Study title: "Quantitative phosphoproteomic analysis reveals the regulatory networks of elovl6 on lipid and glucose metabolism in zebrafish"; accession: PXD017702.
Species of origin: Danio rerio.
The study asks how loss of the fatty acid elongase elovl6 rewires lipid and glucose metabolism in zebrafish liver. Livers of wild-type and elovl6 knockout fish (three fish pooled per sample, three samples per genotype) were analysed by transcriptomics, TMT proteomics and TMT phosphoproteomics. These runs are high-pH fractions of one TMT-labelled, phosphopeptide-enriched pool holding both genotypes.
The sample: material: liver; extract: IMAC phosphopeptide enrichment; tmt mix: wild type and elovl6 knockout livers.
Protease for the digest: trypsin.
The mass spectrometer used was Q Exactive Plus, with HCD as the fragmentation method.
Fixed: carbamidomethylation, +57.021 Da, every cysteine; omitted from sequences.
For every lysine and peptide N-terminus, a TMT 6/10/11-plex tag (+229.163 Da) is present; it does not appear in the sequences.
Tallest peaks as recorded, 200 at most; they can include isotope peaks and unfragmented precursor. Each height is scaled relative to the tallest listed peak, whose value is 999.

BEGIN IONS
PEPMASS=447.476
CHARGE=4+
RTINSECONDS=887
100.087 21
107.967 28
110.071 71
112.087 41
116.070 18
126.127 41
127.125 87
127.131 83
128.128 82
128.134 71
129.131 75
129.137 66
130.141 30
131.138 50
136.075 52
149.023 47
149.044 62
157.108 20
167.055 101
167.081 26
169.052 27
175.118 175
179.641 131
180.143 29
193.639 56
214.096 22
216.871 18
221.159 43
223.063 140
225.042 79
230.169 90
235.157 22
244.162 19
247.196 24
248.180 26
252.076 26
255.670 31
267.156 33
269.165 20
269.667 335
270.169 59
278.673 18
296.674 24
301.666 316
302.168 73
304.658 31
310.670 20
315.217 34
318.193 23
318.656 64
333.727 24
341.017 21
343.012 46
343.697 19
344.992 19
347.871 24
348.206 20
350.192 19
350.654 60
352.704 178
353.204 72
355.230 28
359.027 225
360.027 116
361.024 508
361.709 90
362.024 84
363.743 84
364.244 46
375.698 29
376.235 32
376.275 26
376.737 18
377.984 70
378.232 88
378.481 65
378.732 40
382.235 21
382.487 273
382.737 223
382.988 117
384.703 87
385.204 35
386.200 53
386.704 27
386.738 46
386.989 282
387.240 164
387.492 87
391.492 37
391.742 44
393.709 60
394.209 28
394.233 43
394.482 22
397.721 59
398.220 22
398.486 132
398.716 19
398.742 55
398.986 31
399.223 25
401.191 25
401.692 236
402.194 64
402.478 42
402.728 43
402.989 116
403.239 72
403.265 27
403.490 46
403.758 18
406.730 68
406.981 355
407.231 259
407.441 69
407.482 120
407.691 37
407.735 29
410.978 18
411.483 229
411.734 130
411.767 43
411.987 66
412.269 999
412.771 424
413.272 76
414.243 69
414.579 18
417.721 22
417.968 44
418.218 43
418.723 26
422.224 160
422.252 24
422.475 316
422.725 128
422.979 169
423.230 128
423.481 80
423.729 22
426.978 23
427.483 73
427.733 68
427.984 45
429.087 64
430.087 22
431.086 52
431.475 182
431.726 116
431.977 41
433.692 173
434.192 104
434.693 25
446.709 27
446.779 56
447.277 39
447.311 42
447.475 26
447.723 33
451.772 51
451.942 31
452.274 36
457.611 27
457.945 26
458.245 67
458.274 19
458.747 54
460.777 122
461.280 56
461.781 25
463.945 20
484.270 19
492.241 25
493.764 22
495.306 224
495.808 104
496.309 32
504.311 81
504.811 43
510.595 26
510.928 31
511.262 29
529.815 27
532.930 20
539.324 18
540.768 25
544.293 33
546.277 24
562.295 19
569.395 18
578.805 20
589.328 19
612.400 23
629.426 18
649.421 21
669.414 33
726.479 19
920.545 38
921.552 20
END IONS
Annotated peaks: 175.118 is y1 +R, 629.426 is y3 +PK, 315.217 is y3(2+), 726.479 is y4 +P, 363.743 is y4(2+), 412.269 is y5(2+) +P, 544.293 is y7(2+) +PS[+79.9663], 193.639 is b1(2+) +R, 267.156 is b2(2+) +M[+15.9949], 350.654 is b3(2+) +S[+79.9663], 157.108 is y1-18, 612.400 is y3-17, 355.230 is y4-17(2+), 403.758 is y5-17(2+), 495.306 is y7-98(2+), 578.805 is y8-98(2+), 301.666 is b3-98(2+), 350.192 is b4-98(2+), 433.692 is b5-98(2+), 431.475 is prec-64(4+), 447.475 is prec(4+), 649.421 is int. PPPK, 112.087 is imm(R-17), 230.169 is whole tag, 126.127 is tag reporter, 127.125 is tag reporter, 127.131 is tag reporter, 128.128 is tag reporter, 128.134 is tag reporter, 129.131 is tag reporter, 129.137 is tag reporter, 130.141 is tag reporter, 131.138 is tag reporter, 302.168 is b3-98(2+) iso1, 364.244 is y4(2+) iso1, 412.771 is y5(2+) iso1, 413.272 is y5(2+) iso2, 431.726 is prec-64(4+) iso1, 431.977 is prec-64(4+) iso2, 434.192 is b5-98(2+) iso1, 434.693 is b5-98(2+) iso2, 447.723 is prec(4+) iso1, 495.808 is y7-98(2+) iso1, 496.309 is y7-98(2+) iso2
Assignment: RM[+15.9949]S[+79.9663]PS[+79.9663]PPPKR
Confidence in the match: high
Mods: oxidation on M2, phosphorylation on S3 and phosphorylation on S5; Calculated monoisotopic mass: 1785.8768 Da; Matched intensity: 30%; Bond coverage: 7 of 9; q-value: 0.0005; Protein match: Serine/arginine repetitive matrix protein 1 (srrm1, E7F1X7); Species: Danio rerio; Observed mass: 1785.875 Da